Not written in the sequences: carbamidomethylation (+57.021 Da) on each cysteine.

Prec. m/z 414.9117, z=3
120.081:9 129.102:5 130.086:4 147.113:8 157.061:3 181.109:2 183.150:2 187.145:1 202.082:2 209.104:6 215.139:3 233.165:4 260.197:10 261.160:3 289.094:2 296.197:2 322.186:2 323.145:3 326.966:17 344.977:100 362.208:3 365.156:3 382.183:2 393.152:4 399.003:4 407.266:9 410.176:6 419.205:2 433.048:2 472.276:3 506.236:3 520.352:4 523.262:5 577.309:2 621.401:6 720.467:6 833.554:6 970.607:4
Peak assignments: 147.113 is y(1), 260.197 is y(2), 407.266 is y(3), 520.352 is y(4), 621.401 is y(5), 720.467 is y(6), 833.554 is y(7), 970.607 is y(8), 202.082 is b(2), 410.176 is b(4), 523.262 is b(5), 129.102 is y(1)-H2O, 130.086 is y(1)-NH3, 393.152 is b(4)-NH3, 506.236 is b(5)-NH3, 382.183 is a(4), 322.186 is internal AHI, 323.145 is internal NAH, 362.208 is internal TLF, 120.081 is immonium F
Putative peptide: SNAHIVTLFLK, probability 99%
Modified residues: none; Molecular formula: C58H95N15O15; Theoretical neutral mass: 1241.7132 Da; Intensity explained: 39%; Bonds covered: 9 of 10; Protein match: Transportin-3 (LOC113497709, A0A7E5VXY6); Species: Trichoplusia ni; Measured neutral mass: 1241.713 Da

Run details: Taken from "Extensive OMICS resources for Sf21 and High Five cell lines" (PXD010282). The study covers Spodoptera frugiperda and Trichoplusia ni. Proteogenomic resource study building genome assemblies and gene predictions for the insect cell lines Sf21 (Spodoptera frugiperda) and High Five (Trichoplusia ni). Deep proteomes of each cell line were acquired to validate predicted genes; there is no experimental treatment. Conditions of this sample: strain: High Five; material: cells; extract: tryptic peptides, high pH reversed-phase prefractionated; method: MaxQuant Andromeda peak list, HCD FTMS. Cleaved with trypsin. Where isotope peaks gave a fragment's charge, it was converted to its singly charged m/z.